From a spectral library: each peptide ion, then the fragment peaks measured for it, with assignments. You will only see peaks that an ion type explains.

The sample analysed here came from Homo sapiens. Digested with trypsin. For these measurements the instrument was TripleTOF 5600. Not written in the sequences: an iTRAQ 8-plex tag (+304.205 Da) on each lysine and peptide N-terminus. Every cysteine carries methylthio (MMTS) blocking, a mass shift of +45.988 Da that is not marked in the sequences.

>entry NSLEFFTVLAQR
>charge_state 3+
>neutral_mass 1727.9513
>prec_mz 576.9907
175.122 | 25 = y1
303.180 | 16 = y2
374.219 | 41 = y3
487.296 | 60 = y4
488.279 | 28 = b2-18
506.285 | 56 = b2
586.362 | 28 = y5
619.372 | 53 = b3
687.416 | 59 = y6
748.419 | 100 = b4
834.496 | 22 = y7
877.461 | 16 = b5-18
981.544 | 13 = y8
Est. probability: 99%

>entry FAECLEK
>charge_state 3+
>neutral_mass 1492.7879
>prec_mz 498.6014
305.211 | 21 = whole tag
424.286 | 21 = a1
451.318 | 100 = y1
452.284 | 83 = b1
523.325 | 32 = b2
562.352 | 33 = y2-18
563.325 | 8 = y2-17
580.361 | 40 = y2
652.359 | 87 = b3
693.455 | 9 = y3
801.358 | 40 = b4
Est. probability: 99%

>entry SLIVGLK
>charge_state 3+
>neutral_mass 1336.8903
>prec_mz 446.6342
129.103 | 6 = int VG-28
157.097 | 4 = int VG
171.112 | 1 = int GL
270.179 | 2 = int IVG
282.700 | 3 = y2^2+
305.210 | 5 = whole tag
364.245 | 2 = a1
392.242 | 61 = b1
417.295 | 4 = y5^2+
451.315 | 100 = y1
477.331 | 21 = a2
487.316 | 37 = b2-18
505.324 | 96 = b2
564.402 | 19 = y2
590.412 | 14 = a3
600.394 | 3 = b3-18
618.410 | 79 = b3
621.418 | 48 = y3
717.477 | 7 = b4
720.494 | 11 = y4
774.509 | 12 = b5
Est. probability: 98%

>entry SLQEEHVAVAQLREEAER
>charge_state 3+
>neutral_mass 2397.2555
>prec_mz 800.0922
110.071 | 46 = imm(H)
175.120 | 39 = y1
375.204 | 15 = y3
392.243 | 36 = b1
514.768 | 17 = b6^2+
633.381 | 7 = b3
762.434 | 18 = b4
794.428 | 7 = parent-17^3+
885.448 | 7 = y7-17
1004.023 | 7 = y17^2+
1112.580 | 7 = b17^2+
1198.651 | 9 = b8
1254.666 | 5 = y11-17
1350.733 | 3 = b10-18
1368.718 | 3 = b10
1507.797 | 10 = y13
2398.269 | 100 = parent
Est. probability: 99%

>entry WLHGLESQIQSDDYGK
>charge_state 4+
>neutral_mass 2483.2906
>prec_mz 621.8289
110.074 | 32 = imm(H)
136.076 | 100 = imm(Y)
305.210 | 18 = whole tag
399.735 | 26 = b4^2+
451.318 | 79 = y1
456.280 | 14 = b5^2+
463.293 | 14 = a1
491.301 | 11 = b1
508.335 | 96 = y2
604.375 | 25 = b2
619.329 | 23 = b8-18^2+
628.343 | 25 = b8^2+
671.394 | 19 = y3
741.426 | 14 = b3
786.444 | 11 = y4
901.458 | 9 = y5
1040.589 | 23 = b6
1109.595 | 18 = b7-18
1116.526 | 7 = y7
Est. probability: 99%